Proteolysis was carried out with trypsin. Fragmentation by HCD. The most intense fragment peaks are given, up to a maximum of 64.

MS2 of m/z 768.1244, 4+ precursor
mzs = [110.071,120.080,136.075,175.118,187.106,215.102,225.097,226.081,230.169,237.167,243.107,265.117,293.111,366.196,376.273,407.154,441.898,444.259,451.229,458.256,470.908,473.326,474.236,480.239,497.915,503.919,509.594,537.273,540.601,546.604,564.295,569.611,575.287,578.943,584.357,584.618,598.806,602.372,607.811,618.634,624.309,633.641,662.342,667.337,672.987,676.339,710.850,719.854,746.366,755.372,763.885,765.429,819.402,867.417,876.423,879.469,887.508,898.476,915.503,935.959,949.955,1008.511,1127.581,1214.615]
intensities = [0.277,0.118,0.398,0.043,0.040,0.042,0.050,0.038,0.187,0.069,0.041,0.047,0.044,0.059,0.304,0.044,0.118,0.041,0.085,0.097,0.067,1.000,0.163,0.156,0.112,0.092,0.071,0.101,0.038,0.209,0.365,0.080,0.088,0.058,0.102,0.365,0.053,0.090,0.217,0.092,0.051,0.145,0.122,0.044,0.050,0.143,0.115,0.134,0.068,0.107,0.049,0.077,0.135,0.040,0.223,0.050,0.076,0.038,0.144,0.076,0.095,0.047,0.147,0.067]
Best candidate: (+229.16)-TRDEALPDSHSAQNFYENYEPK(+229.16) [99%]
Modifications: a TMT 6/10/11-plex tag on the N-terminus and a TMT 6/10/11-plex tag on K22 | Calculated monoisotopic mass: 3068.4881 Da | Share of listed intensity explained: 81% | Cleavages seen: 16 of 21 | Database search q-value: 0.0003 | Neutral mass: 3068.468 Da | Order not shown by the fragments: T1-E4, A5-L6, P7-D8
Identified fragments: {"y(1)": 376.273, "y(2)": 473.326, "y(2)++": 237.167, "y(3)": 602.372, "y(4)": 765.429, "y(5)": 879.469, "y(6)": 1008.511, "b(4)++": 366.196, "b(6)": 915.503, "b(6)++": 458.256, "b(8)": 1127.581, "b(8)++": 564.295, "b(9)": 1214.615, "b(9)++": 607.811, "b(10)++": 676.339, "b(10)+++": 451.229, "b(11)++": 719.854, "b(11)+++": 480.239, "b(12)++": 755.372, "b(12)+++": 503.919, "b(13)++": 819.402, "b(13)+++": 546.604, "b(14)++": 876.423, "b(14)+++": 584.618, "b(15)++": 949.955, "b(15)+++": 633.641, "y(3)-H2O": 584.357, "b(6)-NH3": 898.476, "b(9)-H2O++": 598.806, "b(10)-H2O++": 667.337, "b(11)-H2O++": 710.850, "b(12)-H2O++": 746.366, "b(14)-H2O++": 867.417, "a(6)": 887.508, "int SH": 225.097, "int QN": 243.107, "int YE-CO": 265.117, "int YE": 293.111, "int YEN": 407.154, "immonium H": 110.071, "immonium F": 120.080, "immonium Y": 136.075, "intact tag": 230.169}